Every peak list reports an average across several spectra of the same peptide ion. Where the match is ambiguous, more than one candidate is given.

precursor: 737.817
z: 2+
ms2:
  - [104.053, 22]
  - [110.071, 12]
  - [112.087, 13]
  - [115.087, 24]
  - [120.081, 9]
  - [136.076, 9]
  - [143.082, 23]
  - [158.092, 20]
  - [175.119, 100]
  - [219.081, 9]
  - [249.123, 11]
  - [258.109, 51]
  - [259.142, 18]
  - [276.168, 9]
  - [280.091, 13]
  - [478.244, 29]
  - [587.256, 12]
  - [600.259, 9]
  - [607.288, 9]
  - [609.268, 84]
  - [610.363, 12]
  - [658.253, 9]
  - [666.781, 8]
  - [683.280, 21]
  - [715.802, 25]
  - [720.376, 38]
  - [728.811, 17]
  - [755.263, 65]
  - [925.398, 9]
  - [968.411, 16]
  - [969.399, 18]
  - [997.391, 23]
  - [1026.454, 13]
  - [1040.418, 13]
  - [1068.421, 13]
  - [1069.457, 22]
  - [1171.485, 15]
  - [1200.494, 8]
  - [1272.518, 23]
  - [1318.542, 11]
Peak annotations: 175.119 (y1); 276.168 (y2); 478.244 (y4); 607.288 (y5); 720.376 (y6); 666.781 (y12^2); 143.082 (b2); 280.091 (b3); 755.263 (b8); 997.391 (b10); 1068.421 (b11); 158.092 (y1-NH3); 259.142 (y2-NH3); 115.087 (a2); 969.399 (a10); 728.811 (parent-H2O^2); 104.053 (Imm-M); 112.087 (Imm-R-NH3)
Possible peptides: {"AADMTGADIEAMTR + a sodium ion in place of a proton (+21.982 Da) (site open)": "very strong, 99%"}
Protein: Large ribosomal subunit protein uL11 (rplK, P0A7J7) | Protein positions: 114-127 | Taxon: Escherichia coli

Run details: Sample from Escherichia coli. Precursor fragmentation: HCD.